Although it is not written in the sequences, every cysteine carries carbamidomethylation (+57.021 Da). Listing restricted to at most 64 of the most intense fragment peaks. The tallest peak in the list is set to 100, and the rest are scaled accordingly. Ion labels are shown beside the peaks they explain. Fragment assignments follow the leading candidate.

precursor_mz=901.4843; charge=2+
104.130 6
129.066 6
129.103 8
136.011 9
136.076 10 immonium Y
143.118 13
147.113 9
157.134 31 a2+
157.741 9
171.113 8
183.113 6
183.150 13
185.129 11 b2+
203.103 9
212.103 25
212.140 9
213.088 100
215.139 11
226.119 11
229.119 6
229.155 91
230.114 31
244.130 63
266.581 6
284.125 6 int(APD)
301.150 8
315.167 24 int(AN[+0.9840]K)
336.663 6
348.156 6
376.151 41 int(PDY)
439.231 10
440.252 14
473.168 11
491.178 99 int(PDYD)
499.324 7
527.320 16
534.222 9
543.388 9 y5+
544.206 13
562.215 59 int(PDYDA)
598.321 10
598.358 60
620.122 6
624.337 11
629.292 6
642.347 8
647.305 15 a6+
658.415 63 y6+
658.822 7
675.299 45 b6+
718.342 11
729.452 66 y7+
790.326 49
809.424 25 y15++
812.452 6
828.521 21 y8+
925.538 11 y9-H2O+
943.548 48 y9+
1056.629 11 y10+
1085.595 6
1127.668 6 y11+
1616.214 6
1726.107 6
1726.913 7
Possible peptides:
1. LAPDYDALDVAN[+0.9840]KIGII - 98%
Calculated mass: 1800.9509 Da | Intensity explained: 45% | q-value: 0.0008 | Species: Mus musculus | Neutral mass: 1800.954 Da | Order not fixed by the main ion series: L1-A2, P3-D6, K13-I17

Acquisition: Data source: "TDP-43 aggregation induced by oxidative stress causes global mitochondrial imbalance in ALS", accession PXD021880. The sample was sourced from Mus musculus. Enzymatic digestion was performed using trypsin. MS used: Q Exactive HF. Fragment peaks have been charge-reduced to 1+ wherever their charge could be determined.